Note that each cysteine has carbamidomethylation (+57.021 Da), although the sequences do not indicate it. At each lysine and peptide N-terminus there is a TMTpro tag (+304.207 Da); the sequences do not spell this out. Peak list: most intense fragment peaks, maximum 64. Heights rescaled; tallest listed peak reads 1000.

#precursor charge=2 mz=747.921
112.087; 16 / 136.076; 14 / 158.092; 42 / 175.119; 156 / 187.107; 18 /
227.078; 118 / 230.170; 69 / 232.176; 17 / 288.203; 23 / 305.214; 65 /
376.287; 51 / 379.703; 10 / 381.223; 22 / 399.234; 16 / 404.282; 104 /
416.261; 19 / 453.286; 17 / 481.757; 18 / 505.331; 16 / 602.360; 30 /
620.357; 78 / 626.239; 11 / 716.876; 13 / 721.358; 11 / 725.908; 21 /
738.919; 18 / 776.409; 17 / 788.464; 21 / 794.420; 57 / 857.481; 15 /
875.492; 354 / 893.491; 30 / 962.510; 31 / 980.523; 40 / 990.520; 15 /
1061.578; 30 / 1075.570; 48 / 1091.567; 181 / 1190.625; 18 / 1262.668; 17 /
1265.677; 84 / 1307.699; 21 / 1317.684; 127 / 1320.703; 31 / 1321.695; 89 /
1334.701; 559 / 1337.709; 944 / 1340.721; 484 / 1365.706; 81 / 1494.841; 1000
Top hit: VTDSSVSVQLR - fairly confident, 90%
PTMs: only the fixed ones; Calculated mass: 1493.8374 Da; Intensity explained: 46%; Bonds covered: 10 of 10; Source protein: F-box only protein 50 (Nccrp1, D3ZQ18); Precursor neutral mass: 1493.827 Da
Fragment assignments: 112.09 -> immonium R-NH3, 158.09 -> y1-NH3, 175.12 -> y1, 288.20 -> y2, 305.21 -> whole tag, 376.29 -> a1, 399.23 -> y3-NH3, 404.28 -> b1, 416.26 -> y3, 505.33 -> b2, 602.36 -> y5, 620.36 -> b3, 738.92 -> prec-H2O²⁺, 776.41 -> b5-H2O, 788.46 -> y7, 794.42 -> b5, 857.48 -> y8-H2O, 875.49 -> y8, 893.49 -> b6, 962.51 -> b7-H2O, 980.52 -> b7, 990.52 -> y9, 1061.58 -> b8-H2O, 1091.57 -> y10, 1190.63 -> b9-NH3, 1494.84 -> prec

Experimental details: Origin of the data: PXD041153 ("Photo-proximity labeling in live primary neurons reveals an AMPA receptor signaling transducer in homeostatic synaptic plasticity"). The sample comes from Rattus norvegicus. Sample conditions: material: primary neurons. Proteolysis: trypsin. Spectra from Orbitrap Exploris 480. Fragment peaks have been charge-reduced to 1+ wherever their charge could be determined.